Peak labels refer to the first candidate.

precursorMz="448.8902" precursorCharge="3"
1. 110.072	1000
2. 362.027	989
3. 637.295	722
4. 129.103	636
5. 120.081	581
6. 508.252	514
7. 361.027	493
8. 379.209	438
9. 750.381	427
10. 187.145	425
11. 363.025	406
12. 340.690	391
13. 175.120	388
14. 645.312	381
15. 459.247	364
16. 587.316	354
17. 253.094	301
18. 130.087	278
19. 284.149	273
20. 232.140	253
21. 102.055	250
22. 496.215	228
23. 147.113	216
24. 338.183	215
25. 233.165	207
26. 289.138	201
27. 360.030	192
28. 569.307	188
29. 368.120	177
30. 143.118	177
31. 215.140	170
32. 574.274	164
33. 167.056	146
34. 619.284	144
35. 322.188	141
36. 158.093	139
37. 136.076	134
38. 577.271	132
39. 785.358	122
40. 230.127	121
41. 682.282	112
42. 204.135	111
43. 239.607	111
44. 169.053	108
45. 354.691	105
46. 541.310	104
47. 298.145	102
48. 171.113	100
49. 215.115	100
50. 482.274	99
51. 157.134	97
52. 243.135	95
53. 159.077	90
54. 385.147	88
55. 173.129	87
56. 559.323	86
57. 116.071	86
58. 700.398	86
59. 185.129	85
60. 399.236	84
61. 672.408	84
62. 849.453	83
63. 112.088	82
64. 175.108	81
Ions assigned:
102.055 → imm(E)
110.072 → imm(H)
112.088 → imm(R-NH3)
120.081 → imm(F)
158.093 → y1-NH3
175.120 → y1
215.115 → y2-NH3
215.140 → internal-LE-CO
232.140 → y2
239.607 → b4-H2O²⁺
243.135 → internal-LE
253.094 → b2
289.138 → b5-H2O²⁺
298.145 → b5²⁺
354.691 → b6²⁺
368.120 → b3
379.209 → y3
496.215 → b4
508.252 → y4
577.271 → b5-H2O
619.284 → y5-H2O
637.295 → y5
750.381 → y6
849.453 → y7
Assignment: HDDKVLEEFGR [high]
PTMs: none
Formula: C58H89N17O20
Error: +1.3 ppm
Bond coverage: 9 of 10
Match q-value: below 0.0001
Protein match: Transcriptional regulator, AsnC family (Pden_4756, A1BBC3)
Residues: 83-93
Taxon: Paracoccus denitrificans
Observed mass: 1343.649 Da
Stretches of unproven order: H1-D2

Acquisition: The sample was taken from Paracoccus denitrificans PD1222. The sample: strain: PD1222; material: cells; time: mid-exponential phase; extract: SDS lysate, tryptic peptides (SP3). Digested with trypsin. Source instrument: Q Exactive.